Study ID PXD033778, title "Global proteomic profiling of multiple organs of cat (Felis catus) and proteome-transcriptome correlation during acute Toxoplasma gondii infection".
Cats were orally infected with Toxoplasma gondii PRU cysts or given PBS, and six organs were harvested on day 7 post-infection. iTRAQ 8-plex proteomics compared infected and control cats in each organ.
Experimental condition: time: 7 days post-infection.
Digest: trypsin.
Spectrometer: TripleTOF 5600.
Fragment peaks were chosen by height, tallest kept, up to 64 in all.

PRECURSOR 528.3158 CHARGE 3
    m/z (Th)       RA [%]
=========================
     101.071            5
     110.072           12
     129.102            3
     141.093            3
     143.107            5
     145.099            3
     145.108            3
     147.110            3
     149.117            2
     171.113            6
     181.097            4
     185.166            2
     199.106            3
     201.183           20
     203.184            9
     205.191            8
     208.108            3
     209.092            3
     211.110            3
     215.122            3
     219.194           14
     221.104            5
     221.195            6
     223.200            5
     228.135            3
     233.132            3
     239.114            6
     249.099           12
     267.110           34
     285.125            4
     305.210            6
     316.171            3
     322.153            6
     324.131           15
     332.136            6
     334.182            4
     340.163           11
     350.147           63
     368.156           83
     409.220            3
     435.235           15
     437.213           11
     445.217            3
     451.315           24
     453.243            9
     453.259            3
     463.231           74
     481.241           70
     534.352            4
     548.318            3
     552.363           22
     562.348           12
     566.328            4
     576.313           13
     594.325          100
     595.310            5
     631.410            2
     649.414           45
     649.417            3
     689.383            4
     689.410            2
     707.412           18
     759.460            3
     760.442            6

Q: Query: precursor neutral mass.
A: 1581.926 Da, from (m/z − 1.00728) × 3.

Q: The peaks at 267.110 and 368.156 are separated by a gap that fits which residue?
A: The separation is 101.046, consistent with threonine (T) at residue mass 101.048.

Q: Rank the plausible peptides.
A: (ac)-SHTILLVQPTK(itraq8) (prob. 0.99)

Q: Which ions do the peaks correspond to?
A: 101.071 imm(Q), 110.072 imm(H), 171.113 internal PT-CO, 181.097 internal PT-H2O, 199.106 internal PT, 228.135 internal VQ, 239.114 a2, 249.099 b2-H2O, 267.110 b2, 305.210 whole tag, 340.163 a3, 350.147 b3-H2O, 368.156 b3, 451.315 y1, 453.243 a4, 463.231 b4-H2O, 481.241 b4, 534.352 y2-H2O, 552.363 y2, 566.328 a5, 576.313 b5-H2O, 594.325 b5, 631.410 y3-H2O, 649.417 y3, 689.410 b6-H2O, 707.412 b6, 759.460 y4-H2O, 760.442 y4-NH3

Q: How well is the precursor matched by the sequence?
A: The error is -8.9 ppm relative to the theoretical m/z of 528.3205.

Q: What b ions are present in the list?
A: b2, b3, b4, b5 and b6.

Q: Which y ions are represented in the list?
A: y1, y2 and y3.